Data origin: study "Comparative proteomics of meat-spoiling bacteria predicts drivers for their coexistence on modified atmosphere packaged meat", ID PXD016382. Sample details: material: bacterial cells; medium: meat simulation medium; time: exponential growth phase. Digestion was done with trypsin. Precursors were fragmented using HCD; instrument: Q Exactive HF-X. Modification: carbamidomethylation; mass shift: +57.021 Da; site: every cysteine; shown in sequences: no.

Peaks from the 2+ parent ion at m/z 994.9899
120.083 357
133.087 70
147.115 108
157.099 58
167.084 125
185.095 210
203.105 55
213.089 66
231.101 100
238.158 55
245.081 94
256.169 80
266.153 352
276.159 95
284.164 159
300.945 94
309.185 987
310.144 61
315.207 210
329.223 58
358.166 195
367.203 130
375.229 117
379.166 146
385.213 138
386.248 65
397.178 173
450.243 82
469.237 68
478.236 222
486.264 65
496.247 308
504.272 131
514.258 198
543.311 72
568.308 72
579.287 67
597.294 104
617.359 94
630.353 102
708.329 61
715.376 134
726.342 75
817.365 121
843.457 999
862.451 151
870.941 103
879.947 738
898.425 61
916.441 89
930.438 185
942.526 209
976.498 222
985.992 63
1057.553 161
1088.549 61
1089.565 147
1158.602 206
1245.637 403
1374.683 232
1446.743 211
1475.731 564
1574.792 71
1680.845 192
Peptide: ETPSVTESTDVPELEVEK
Conf.: strong
Mods: none; Chemical formula: C84H137N19O36; Calculated mass: 1987.9474 Da; Error: +9.0 ppm; Matched intensity: 60%; Backbone bonds with an ion: 14 of 17; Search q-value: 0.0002; Protein match: RNA-binding protein KhpB (jag, A0AAW9K8E4); Location: 60-77; Measured neutral mass: 1987.965 Da
Fragment ions:
ion	m/z
y1	147.12
internal-PS-CO	157.10
internal-PS-H2O	167.08
internal-PS	185.10
a2	203.11
b2-H2O	213.09
b2	231.10
internal-PSV-H2O	266.15
y2	276.16
internal-PSV	284.16
b3-H2O	310.14
internal-EVE	358.17
y3	375.23
internal-TPSV	385.21
b4-H2O	397.18
internal-PELE	469.24
y4-H2O	486.26
b5-H2O	496.25
y4	504.27
b5	514.26
internal-PELEV	568.31
b6-H2O	597.29
y5	617.36
b7-H2O	726.34
y7	843.46
y16-H2O++	870.94
y16++	879.95
y8	942.53
p-H2O++	985.99
y9	1057.55
y10	1158.60
y11	1245.64
y12	1374.68
y13	1475.73
y14	1574.79